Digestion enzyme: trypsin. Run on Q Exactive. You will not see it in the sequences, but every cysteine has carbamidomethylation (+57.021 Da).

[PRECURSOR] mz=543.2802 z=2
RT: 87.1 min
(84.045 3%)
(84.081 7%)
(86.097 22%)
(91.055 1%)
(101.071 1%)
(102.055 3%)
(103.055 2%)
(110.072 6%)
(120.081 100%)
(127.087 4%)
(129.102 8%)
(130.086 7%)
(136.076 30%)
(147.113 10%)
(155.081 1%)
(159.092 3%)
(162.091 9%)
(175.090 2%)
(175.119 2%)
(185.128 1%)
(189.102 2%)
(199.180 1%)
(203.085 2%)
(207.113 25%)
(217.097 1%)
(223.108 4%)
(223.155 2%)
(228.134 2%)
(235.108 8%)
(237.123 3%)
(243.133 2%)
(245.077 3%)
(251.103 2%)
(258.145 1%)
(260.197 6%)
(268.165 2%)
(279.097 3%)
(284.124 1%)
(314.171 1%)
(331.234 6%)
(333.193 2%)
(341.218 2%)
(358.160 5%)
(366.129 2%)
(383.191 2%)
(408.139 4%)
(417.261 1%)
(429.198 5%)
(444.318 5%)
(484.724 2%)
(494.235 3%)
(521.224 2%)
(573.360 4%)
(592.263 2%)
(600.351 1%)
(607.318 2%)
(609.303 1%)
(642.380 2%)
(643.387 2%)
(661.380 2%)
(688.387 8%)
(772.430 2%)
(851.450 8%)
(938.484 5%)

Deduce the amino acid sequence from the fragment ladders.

The neutral mass calculated from the precursor m/z 543.2802 and charge 2+ is 1084.546 Da.

y series from the C-terminal end, starting value H2O + H+ (19.018):
y1 147.113: +128.095 = K
y2 260.197: +113.084 = L/I
y3 331.234: +71.037 = A
y4 444.318: +113.084 = L/I
y5 573.360: +129.042 = E
y6 688.387: +115.027 = D
y7 851.450: +163.063 = Y
y8 938.484: +87.034 = S
Intact peptide (MH+) less the final y ion: 147.07 = F

Match: FSYDELALK, calculated mass 1084.544 Da. Telling L from I takes more than these masses.

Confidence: confident
Peak labels:
y1 147.113
y2 260.197
y3 331.234
y4 444.318
y5 573.360
y6 688.387
y7 851.450
y8 938.484
b2 235.108
y1-H2O 129.102
y1-NH3 130.086
b2-H2O 217.097
a2 207.113
int(LA) 185.128
int(SY-CO) 223.108
int(EL) 243.133
int(DE) 245.077
int(SY) 251.103
int(YD) 279.097
int(ELA) 314.171
int(DEL) 358.160
int(SYD) 366.129
int(YDE) 408.139
int(DELA) 429.198
int(YDEL) 521.224
imm E-H2O 84.045
imm K-NH3 84.081
imm L/I 86.097
imm E 102.055
imm F 120.081
imm Y 136.076